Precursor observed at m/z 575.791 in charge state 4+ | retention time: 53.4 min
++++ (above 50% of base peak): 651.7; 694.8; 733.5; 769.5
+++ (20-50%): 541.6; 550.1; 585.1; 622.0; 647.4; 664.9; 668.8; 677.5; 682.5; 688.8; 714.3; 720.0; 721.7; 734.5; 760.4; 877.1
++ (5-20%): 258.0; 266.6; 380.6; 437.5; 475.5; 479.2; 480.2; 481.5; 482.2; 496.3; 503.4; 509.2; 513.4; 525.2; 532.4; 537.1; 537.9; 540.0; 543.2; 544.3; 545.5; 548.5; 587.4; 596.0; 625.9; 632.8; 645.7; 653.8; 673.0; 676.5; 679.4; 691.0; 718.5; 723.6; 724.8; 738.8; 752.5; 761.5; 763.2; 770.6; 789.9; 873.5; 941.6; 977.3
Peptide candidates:
1. M[+15.9949]AEAESQVSHLEVILDQKEK	confident
Elemental formula: C97H162N26O36S | Intensity explained: 39% | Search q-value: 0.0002 | Measured neutral mass: 2299.135 Da | Stretches of unproven order: M1-A2, S6-Q7, H10-E12, Q17-K20
Explained peaks: 651.7 -> y17+++, 694.8 -> y18+++, 769.5 -> y13++, 720.0 -> y12++, 647.4 -> y5, 585.1 -> y15+++, 877.1 -> y15++, 760.4 -> y6, 664.9 -> b12++, 714.3 -> b13++, 532.4 -> y4, 763.2 -> b7, 437.5 -> y7++, 676.5 -> y11++, 941.6 -> y16++, 761.5 -> y6 isotope, 977.3 -> y17++, 266.6 -> y4++, 873.5 -> y7

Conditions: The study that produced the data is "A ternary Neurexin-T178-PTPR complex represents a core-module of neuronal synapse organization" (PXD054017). Species listed for the study: Mus musculus and Rattus norvegicus. Experimental condition: material: brain membrane fraction; treatment: affinity purification with anti-NRX1A; method: Orbitrap Elite, CID top10. The protease used was trypsin. Fragmentation by CID. Fragment masses are of low resolution, good to about 0.5 m/z.